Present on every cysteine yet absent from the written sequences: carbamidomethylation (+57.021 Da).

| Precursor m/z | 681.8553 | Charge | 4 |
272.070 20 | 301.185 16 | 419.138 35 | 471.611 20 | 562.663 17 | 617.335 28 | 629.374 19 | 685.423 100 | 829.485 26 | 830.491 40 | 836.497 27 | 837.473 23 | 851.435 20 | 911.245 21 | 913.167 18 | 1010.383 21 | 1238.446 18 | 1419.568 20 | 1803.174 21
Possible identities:
1) IRPDAVALVDAFDYSDFVLNSALGR (tentative)
Precursor neutral mass: 2723.392 Da
Fragment assignments: 617.335: y6+ | 829.485: y8+ | 836.497: b8+

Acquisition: The analysed material came from Nematostella vectensis. Protease used: trypsin. The spectra were recorded on Q Exactive. The peak lists were processed by MaxQuant, which moves fragments of known charge to their 1+ m/z.